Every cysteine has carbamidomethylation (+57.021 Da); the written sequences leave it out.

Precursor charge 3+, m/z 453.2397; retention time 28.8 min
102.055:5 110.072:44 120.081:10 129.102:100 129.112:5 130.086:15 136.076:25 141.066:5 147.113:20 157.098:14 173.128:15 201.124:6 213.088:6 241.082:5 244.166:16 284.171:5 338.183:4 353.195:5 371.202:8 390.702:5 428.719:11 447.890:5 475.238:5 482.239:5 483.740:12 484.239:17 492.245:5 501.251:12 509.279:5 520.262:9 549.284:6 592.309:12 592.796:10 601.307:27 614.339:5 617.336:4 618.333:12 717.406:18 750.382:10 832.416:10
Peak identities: 147.113 is y1 +K; 284.171 is y2 +H; 371.202 is y3 +S; 750.382 is y6 +HLE; 501.251 is y8 2+ +HN; 601.307 is y10 2+ +SL; 157.098 is b1 +[Carbamyl]-I; 130.086 is y1-NH3; 353.195 is y3-H2O; 482.239 is y4-H2O; 492.245 is y8-H2O 2+; 549.284 is y9-NH3 2+; 592.309 is y10-H2O 2+; 592.796 is y10-NH3 2+; 129.102 is a1; 173.128 is internal SL-CO; 201.124 is internal SL; 338.183 is internal SLH; 102.055 is Imm-E; 110.072 is Imm-H
Top candidate: [Carbamyl]-ISLHNHLESHK
Est. probability: 99%
Mods: carbamylation on the N-terminus
Elemental formula: C58H92N20O18
Calculated monoisotopic mass: 1356.6898 Da
Precursor error: +5.5 ppm
Explained intensity: 63%
Bonds covered: 6 of 10
Observed mass: 1356.697 Da
Stretches of unproven order: S2-L3, H4-N5, H6-E8

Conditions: Sample origin: Homo sapiens. Recorded for this sample: strain: U2OS; treatment: hydroxyurea; time: 2 h; extract: His10-SUMO-2 conjugate purification (denaturing). The proteins were cleaved with trypsin. Spectra were acquired by HCD fragmentation.